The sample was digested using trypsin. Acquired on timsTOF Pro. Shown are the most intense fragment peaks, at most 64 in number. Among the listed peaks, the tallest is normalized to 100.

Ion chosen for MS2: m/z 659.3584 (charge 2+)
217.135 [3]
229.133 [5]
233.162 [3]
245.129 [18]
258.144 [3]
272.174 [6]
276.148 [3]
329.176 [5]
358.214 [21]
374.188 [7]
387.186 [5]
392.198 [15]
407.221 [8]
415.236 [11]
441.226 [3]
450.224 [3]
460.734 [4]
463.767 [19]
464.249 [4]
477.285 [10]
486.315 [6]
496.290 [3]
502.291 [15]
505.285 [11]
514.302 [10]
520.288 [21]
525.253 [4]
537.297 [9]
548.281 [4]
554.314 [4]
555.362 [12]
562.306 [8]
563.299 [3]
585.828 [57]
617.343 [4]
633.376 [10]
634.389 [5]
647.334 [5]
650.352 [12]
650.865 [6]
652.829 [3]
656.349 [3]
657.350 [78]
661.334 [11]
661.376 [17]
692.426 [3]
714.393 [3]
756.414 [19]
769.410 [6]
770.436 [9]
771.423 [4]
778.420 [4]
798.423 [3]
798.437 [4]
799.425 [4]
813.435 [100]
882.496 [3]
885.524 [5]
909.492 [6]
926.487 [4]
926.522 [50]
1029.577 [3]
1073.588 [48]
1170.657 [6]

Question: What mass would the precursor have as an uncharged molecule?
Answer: Take the m/z, subtract 1.00728, multiply what remains by 2, and you get 1316.702 Da.

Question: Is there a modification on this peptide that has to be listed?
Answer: None.

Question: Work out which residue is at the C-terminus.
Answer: Arginine, symbol R.

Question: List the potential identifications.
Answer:
  FPFLGVHFTPR (almost certain)

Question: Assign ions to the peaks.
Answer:
y7	813.435
y5	657.350
y10 2+	585.828
y8	926.522
y9	1073.588
y4	520.288
int PFL	358.214
y6	756.414
y8 2+	463.767
b2	245.129
b6	661.376
b3	392.198
parent-H2O 2+	650.352
int PFLG	415.236
b4	505.285
a6	633.376
int PFLGV	514.302
a4	477.285
y9 2+	537.297
a7	770.436
y7 2+	407.221
b5	562.306
b3-H2O	374.188
y10	1170.657
y2	272.174
y8-NH3	909.492
y5 2+	329.176
b8-H2O 2+	464.249
b10-H2O 2+	563.299
b7	798.423
a2	217.135
int GVHF	441.226

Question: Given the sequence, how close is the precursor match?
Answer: The m/z should be 659.3588 in theory, so the error is -0.6 ppm.

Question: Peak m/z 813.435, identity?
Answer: The annotation at m/z 813.435 is y7, which stands for the last 7 residues (GVHFTPR), charge 1+.